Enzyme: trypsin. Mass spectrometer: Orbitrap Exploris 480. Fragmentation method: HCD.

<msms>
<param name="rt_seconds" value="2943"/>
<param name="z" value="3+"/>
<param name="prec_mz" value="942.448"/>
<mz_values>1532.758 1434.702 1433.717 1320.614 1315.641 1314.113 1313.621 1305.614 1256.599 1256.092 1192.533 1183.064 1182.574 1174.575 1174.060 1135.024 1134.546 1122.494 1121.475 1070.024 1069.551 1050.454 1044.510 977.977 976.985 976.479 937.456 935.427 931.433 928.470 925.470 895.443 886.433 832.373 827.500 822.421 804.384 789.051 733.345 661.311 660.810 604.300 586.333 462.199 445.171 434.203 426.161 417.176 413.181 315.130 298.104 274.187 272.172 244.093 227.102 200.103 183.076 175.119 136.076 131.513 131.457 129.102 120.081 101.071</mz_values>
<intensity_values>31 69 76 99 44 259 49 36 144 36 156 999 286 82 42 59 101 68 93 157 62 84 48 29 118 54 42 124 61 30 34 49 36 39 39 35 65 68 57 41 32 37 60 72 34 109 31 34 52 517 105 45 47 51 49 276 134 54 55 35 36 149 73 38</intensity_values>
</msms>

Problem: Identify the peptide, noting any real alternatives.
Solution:
#1 AQDFPEWYQQVIKAADMAENSEVR [confident, 99%]

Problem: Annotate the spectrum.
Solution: 101.071 = immonium Q, 120.081 = immonium F, 136.076 = immonium Y, 175.119 = y1, 183.076 = b2-NH3, 200.103 = b2, 227.102 = int PE, 244.093 = int QD, 274.187 = y2, 298.104 = b3-NH3, 315.130 = b3, 413.181 = int PEW, 434.203 = a4, 445.171 = b4-NH3, 462.199 = b4, 604.300 = y5, 660.810 = y12^2, 661.311 = y12^2 isotope, 733.345 = y6, 804.384 = y7, 822.421 = y15-NH3^2, 886.433 = y16-NH3^2, 935.427 = y8, 937.456 = b16-NH3^2, 976.479 = y17^2, 976.985 = y17^2 isotope, 1050.454 = y9, 1121.475 = y10, 1174.060 = y20-NH3^2, 1182.574 = y20^2, 1192.533 = y11, 1256.092 = y21^2, 1313.621 = y22^2, 1320.614 = y12, 1433.717 = y13, 1532.758 = y14